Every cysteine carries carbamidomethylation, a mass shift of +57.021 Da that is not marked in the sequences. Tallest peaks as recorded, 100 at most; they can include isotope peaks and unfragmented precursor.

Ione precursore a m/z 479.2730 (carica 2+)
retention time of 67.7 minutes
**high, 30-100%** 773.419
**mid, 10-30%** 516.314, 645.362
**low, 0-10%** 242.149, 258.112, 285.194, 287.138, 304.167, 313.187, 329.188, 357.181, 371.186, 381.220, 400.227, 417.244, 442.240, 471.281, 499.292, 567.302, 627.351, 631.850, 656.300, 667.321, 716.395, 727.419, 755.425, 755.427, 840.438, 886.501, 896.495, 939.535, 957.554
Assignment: ALGAEVLER
Assignment confidence: 99%
Not ruled out: none found
Modified residues: none
Calculated monoisotopic mass: 956.5291 Da
Intensity explained: 82%
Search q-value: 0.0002
Measured neutral mass: 956.531 Da
Order not shown by the fragments: E8-R9
Assigned peaks: 242.149 (b3), 285.194 (a4), 287.138 (y2-NH3), 304.167 (y2), 313.187 (b4), 417.244 (y3), 499.292 (y4-NH3), 516.314 (y4), 627.351 (y5-H2O), 645.362 (y5), 716.395 (y6), 773.419 (y7), 886.501 (y8)

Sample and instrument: Material from Xenopus laevis was analysed. The sample: material: chromatin immunoprecipitate from sperm nuclei replicated in egg extract; extract: formaldehyde cross-linked chromatin immunoprecipitation, in-gel tryptic digest. Proteolytic enzyme: trypsin. The measurements were made on TripleTOF 4600.